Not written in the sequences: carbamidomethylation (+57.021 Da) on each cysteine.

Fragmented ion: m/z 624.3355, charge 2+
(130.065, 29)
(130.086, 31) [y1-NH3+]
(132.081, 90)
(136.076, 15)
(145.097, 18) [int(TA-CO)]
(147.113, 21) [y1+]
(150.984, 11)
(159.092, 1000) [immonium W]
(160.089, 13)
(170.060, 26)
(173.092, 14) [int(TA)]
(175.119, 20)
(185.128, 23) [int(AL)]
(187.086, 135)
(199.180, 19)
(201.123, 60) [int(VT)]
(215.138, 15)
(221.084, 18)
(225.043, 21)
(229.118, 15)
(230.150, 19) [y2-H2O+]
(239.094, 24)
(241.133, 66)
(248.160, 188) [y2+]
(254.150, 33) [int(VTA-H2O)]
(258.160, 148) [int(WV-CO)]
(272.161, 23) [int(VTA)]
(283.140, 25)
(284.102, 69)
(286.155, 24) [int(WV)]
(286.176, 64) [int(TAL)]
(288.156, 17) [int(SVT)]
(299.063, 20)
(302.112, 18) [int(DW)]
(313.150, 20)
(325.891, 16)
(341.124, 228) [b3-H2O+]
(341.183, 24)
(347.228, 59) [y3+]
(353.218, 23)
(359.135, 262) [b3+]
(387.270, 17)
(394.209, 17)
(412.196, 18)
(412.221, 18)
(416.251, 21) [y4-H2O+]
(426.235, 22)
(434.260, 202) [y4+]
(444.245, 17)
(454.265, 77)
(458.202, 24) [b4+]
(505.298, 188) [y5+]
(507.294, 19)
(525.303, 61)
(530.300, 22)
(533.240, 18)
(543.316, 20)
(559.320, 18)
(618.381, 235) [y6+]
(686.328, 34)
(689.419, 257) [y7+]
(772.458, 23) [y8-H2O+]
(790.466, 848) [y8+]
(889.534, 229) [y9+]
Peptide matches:
1) GDWVTALASVTK	high, 99%
Chemical formula: C56H90N14O18
Calculated monoisotopic mass: 1246.6558 Da
Error: +0.6 ppm
Explained intensity: 80%
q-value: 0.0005
Order taken from the database: G1-W3

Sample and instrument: Biological source: Mus musculus. Recorded for this sample: material: soleus muscle fiber sarcoplasm, laser-microdissected; extract: tryptic digest. Digestion enzyme: trypsin. MS/MS acquired on Q Exactive.